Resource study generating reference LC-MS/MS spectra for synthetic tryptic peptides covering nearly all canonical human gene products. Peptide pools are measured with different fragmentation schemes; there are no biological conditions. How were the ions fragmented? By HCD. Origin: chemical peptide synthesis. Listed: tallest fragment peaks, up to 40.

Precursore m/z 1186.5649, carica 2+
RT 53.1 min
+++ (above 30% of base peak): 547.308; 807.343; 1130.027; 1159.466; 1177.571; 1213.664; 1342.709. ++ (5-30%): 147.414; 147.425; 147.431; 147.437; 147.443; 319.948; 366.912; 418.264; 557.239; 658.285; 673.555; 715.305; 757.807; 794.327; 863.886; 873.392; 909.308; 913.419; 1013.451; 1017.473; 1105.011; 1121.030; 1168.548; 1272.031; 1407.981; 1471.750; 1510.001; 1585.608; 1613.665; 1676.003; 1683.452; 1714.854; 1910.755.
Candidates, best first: {"IPEGC[Carbamidomethyl]TGWEEPEEVLVEATVK": "99%"}
Chemical formula: C104H162N24O37S | Theoretical neutral mass: 2371.1253 Da | Share of listed intensity explained: 54% | Bonds covered: 10 of 20 | Neutral mass: 2371.115 Da | Residues the ladder does not order: P2-C5, P11-V14, L15-V16, A18-K21
Annotation: 1130.027 -> y20^2, 1213.664 -> y11, 1177.571 -> parent-H2O^2, 1159.466 -> b10, 1342.709 -> y12, 547.308 -> y5, 1471.750 -> y13, 418.264 -> y4, 1714.854 -> y15, 715.305 -> b7, 557.239 -> b5, 658.285 -> b6, 1613.665 -> b14, 1121.030 -> y20-H2O^2